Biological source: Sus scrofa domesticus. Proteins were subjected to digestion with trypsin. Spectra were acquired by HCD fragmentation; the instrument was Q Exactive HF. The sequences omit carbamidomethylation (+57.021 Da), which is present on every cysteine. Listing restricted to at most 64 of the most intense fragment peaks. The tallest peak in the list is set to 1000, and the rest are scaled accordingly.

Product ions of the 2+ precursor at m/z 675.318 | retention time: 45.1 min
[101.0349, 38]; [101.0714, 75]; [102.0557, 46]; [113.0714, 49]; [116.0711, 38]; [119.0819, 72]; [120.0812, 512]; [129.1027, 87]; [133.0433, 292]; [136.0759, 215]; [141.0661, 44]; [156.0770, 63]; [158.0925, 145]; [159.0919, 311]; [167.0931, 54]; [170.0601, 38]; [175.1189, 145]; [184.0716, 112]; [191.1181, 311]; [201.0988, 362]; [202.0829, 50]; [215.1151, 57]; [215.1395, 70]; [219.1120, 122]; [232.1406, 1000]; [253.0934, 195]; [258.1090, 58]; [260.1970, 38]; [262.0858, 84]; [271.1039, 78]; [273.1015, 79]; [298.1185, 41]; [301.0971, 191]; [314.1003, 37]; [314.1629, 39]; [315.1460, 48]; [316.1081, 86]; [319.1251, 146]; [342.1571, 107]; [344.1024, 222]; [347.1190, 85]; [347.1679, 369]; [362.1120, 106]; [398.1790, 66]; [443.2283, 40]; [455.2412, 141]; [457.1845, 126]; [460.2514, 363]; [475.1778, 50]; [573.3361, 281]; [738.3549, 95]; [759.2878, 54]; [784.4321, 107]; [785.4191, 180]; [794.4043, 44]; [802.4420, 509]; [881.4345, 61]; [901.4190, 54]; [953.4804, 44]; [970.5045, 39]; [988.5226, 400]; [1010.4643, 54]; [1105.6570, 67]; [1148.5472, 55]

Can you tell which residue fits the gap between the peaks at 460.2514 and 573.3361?
The gap comes to 113.0847. The residue that fits is leucine or isoleucine (L/I), residue mass 113.0841.

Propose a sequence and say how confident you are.
1) (carb)-GTCWQTIIDGR - probable, 85%

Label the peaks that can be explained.
232.1406 [y2]; 802.4420 [y7]; 988.5226 [y8]; 347.1679 [y3]; 460.2514 [y4]; 159.0919 [W immonium]; 133.0433 [C(cam) immonium]; 573.3361 [y5]; 344.1024 [b3-18]; 785.4191 [y7-17]; 319.1251 [int. CW-28]; 158.0925 [y1-17]; 175.1189 [y1]; 184.0716 [b2-18]; 784.4321 [y7-18]; 362.1120 [b3]; 347.1190 [int. CW]; 262.0858 [int. TC]; 101.0714 [Q immonium]; 215.1395 [int. TI]; 215.1151 [y2-17]; 1148.5472 [y9]; 759.2878 [b6-18]; 202.0829 [b2]; 475.1778 [int. CWQ]; 315.1460 [int. WQ]; 443.2283 [y4-17]; 970.5045 [y8-18]; 101.0349 [b1]

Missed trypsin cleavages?
No.

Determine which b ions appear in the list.
b1, b2 and b3.